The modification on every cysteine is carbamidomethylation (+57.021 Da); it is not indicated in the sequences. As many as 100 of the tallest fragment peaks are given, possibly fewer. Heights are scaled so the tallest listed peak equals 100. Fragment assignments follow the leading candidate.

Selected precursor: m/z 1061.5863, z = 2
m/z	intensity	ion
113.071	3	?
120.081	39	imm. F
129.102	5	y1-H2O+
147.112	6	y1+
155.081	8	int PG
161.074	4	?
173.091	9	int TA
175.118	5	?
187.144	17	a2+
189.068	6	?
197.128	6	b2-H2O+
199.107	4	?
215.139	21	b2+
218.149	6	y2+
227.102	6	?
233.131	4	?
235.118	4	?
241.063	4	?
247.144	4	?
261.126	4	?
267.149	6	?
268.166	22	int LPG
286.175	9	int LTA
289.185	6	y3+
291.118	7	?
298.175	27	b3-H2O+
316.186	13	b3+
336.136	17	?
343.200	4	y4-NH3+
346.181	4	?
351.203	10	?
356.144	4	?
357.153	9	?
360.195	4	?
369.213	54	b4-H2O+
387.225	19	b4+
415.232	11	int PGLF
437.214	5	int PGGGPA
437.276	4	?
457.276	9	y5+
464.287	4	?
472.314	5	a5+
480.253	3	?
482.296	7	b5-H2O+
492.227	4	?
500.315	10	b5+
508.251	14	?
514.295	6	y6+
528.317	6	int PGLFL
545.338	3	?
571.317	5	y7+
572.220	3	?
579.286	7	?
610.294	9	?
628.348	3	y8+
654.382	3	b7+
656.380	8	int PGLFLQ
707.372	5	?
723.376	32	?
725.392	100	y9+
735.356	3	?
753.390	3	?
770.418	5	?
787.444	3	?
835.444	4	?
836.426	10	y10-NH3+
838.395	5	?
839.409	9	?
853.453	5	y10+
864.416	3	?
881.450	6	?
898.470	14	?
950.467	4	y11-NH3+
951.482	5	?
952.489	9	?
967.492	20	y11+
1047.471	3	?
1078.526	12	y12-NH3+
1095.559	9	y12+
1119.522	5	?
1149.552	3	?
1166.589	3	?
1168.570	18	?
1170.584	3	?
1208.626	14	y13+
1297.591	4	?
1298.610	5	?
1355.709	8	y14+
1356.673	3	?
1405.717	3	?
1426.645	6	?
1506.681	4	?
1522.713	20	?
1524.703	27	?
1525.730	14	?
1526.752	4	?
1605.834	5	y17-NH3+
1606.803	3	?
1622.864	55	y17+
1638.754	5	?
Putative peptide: TLTALPGLFLQNQPGGGPAAAK
Match probability: 0.99
Molecular formula: C96H156N26O28; Monoisotopic mass: 2121.1582 Da; Error: -0.1 ppm; Backbone bonds with an ion: 18 of 21; Neutral mass: 2121.158 Da

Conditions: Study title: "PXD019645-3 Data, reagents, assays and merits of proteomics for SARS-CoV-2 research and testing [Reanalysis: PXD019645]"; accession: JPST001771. The sample: material: cells. Proteolytic enzyme: trypsin. Measurements were performed with Orbitrap Fusion Lumos as the instrument.